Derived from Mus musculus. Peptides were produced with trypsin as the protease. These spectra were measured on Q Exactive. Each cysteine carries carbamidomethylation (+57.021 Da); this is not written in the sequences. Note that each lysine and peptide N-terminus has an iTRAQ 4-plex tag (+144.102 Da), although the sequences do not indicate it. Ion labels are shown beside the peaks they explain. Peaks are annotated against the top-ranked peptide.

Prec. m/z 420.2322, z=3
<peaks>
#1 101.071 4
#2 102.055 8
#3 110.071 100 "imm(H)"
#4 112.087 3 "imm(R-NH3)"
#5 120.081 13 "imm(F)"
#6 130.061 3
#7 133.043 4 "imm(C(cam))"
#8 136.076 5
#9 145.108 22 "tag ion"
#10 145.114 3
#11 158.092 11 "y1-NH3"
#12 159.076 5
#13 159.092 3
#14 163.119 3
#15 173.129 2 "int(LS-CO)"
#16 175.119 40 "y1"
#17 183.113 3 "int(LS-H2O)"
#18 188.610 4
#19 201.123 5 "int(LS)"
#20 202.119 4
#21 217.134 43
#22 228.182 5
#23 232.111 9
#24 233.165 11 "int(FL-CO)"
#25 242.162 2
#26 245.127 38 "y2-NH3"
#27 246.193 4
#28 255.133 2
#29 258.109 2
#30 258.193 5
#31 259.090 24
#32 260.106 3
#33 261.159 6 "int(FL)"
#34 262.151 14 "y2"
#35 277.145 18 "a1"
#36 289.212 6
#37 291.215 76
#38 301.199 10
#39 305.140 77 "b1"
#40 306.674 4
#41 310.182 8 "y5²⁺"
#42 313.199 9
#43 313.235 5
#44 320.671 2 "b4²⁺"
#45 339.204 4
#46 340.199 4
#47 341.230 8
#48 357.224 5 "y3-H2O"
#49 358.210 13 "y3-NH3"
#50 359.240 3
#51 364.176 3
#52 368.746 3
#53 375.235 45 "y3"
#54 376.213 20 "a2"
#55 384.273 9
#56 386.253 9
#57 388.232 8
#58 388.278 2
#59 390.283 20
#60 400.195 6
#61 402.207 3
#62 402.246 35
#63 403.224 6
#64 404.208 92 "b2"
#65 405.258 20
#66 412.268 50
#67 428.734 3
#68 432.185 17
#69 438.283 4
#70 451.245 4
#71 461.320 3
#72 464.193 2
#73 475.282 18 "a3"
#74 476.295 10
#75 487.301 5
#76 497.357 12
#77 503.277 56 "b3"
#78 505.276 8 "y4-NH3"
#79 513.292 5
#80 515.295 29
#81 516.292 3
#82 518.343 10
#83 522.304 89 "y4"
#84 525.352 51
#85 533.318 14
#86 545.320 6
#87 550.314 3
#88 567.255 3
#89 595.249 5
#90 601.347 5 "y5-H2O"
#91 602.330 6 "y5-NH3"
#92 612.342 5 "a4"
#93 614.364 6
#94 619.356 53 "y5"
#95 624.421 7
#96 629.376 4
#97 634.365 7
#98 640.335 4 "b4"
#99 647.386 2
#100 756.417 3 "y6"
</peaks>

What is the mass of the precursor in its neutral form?
Using (m/z − 1.00728) × 3, the mass is 1257.675 Da.

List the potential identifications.
CVVHPFLSR (confidence 0.99)